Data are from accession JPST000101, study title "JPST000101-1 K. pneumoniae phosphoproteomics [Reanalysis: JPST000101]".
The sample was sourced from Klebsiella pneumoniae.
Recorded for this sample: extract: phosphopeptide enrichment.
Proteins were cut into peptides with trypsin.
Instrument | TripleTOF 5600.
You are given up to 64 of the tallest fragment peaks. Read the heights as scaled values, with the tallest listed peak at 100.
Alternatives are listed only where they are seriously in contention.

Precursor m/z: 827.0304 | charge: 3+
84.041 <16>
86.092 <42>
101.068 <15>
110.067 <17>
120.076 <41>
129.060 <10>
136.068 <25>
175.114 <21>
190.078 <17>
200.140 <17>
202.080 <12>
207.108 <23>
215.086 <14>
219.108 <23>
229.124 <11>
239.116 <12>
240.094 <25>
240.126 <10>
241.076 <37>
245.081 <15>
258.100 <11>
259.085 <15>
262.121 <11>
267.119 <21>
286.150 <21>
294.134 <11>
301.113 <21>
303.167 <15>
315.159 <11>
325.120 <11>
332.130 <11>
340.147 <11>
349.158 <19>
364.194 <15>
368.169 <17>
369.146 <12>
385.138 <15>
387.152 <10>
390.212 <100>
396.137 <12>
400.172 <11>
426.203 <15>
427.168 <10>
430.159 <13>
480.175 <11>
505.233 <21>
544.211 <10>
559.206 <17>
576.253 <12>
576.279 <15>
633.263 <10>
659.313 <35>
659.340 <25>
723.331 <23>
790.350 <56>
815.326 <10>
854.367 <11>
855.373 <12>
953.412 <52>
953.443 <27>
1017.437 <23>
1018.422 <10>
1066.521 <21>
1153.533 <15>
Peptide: DGQEEQQVSFNSIYM[Oxidation]MADSGAR (confidence 50%); else DGQEEQQVSFNSIYMM[Oxidation]ADSGAR (confidence 40%)
Localization is not certain.
Protein: DNA-directed RNA polymerase subunit beta' (rpoC, A6TGP1); Position in protein: 710-731; Species: Klebsiella pneumoniae; Measured neutral mass: 2478.069 Da
Marked peaks under the best match:
286.150,y_3-NH3
301.113,b_3
390.212,y_4
430.159,b_4
505.233,y_5
559.206,b_5
576.279,y_6
815.326,b_7
854.367,y_8
1017.437,y_9
1153.533,y_11-CH4SO